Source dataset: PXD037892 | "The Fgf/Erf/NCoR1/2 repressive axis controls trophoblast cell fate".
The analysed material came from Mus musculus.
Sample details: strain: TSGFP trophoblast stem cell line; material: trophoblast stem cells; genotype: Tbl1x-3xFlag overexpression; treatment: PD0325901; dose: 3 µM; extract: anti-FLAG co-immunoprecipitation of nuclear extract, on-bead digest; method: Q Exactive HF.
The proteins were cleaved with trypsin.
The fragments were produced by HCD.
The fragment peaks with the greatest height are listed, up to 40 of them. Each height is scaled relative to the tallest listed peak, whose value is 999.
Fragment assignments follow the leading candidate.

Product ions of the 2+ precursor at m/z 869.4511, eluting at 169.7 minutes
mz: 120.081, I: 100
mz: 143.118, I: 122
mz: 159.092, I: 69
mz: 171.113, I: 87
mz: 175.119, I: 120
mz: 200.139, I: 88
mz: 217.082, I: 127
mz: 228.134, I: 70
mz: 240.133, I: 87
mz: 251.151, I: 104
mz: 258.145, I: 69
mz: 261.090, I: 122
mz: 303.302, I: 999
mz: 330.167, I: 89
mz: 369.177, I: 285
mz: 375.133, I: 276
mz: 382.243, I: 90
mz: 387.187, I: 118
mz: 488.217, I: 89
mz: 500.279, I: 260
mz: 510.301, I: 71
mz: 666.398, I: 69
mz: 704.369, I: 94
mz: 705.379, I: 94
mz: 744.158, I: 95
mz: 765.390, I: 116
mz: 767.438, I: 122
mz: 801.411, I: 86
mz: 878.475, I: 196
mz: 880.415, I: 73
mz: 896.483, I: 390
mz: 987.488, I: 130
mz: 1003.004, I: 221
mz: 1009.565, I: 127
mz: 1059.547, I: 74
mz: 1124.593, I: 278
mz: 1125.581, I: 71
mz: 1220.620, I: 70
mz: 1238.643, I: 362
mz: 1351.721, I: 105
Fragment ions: y3 at 382.243 | y4 at 510.301 | y6 at 666.398 | y7 at 767.438 | y8 at 896.483 | y9 at 1009.565 | y10 at 1124.593 | y11 at 1238.643 | y12 at 1351.721 | b2 at 171.113 | b3 at 258.145 | b4 at 387.187 | b5 at 500.279 | y8-H2O at 878.475 | y11-H2O at 1220.620 | b3-H2O at 240.133 | b4-H2O at 369.177 | a2 at 143.118 | internal LN-CO at 200.139 | internal SE at 217.082 | internal LN at 228.134 | internal HI at 251.151 | internal LSE at 330.167
Assignment: GLSELNDIETGVQHIL (confident, 99%)
Elemental formula: C75H124N20O27
Theoretical neutral mass: 1736.8945 Da
Intensity explained: 54%
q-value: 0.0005
From protein: S1 RNA-binding domain-containing protein 1 (Srbd1, Q497V5)
Measured neutral mass: 1736.888 Da
Peptide ends: one end was not made by the enzyme
Residues the ladder does not order: G1-L2, G11-V12, H14-L16